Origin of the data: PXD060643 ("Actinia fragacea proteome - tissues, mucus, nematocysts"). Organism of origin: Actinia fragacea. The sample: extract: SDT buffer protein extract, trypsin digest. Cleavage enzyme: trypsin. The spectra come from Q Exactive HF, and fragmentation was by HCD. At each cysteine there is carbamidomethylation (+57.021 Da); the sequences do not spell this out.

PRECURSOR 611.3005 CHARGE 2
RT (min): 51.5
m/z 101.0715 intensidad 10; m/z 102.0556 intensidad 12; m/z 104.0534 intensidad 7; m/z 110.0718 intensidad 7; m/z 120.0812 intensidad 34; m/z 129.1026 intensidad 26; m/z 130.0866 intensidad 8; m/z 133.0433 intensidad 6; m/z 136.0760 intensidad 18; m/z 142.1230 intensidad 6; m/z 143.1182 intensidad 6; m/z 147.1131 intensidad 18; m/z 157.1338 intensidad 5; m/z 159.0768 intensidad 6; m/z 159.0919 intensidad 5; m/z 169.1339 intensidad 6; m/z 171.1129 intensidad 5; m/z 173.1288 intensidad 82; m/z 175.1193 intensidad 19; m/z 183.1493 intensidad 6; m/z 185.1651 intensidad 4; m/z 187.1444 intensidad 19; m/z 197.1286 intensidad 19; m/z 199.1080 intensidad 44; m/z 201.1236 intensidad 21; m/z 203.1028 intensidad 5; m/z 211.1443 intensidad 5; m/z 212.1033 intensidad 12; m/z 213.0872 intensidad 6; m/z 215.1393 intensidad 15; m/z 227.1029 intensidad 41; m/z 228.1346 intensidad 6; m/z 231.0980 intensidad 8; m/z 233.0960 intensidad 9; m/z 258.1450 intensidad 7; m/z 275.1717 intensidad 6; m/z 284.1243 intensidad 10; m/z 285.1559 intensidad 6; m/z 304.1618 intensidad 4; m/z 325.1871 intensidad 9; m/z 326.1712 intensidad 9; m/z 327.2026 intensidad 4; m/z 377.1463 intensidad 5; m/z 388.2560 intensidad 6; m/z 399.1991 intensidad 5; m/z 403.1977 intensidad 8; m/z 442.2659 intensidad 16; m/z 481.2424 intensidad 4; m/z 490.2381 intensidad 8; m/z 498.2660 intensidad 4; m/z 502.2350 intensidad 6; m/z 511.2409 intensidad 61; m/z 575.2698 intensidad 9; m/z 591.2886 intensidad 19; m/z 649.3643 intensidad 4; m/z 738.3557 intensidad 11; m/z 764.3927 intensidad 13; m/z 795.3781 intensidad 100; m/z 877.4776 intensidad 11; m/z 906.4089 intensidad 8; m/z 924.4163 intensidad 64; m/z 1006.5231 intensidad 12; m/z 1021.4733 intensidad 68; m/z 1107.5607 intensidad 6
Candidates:
- SLPEGFTWER (99%)
Mods: none; Elemental formula: C56H80N14O17; Share of listed intensity explained: 62%; Backbone bonds with an ion: 8 of 9; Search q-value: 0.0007; Neutral mass: 1220.586 Da; Order not fixed by the main ion series: S1-L2
Marked peaks:
102.0556: immonium E
120.0812: immonium F
159.0919: immonium W
173.1288: a2
175.1193: y1
183.1493: int LP-CO
199.1080: int PE-CO
201.1236: b2
211.1443: int LP
227.1029: int PE
284.1243: int PEG
304.1618: y2
490.2381: y3
502.2350: y8-H2O^2
511.2409: y8^2
591.2886: y4
738.3557: y5
795.3781: y6
906.4089: y7-H2O
924.4163: y7
1021.4733: y8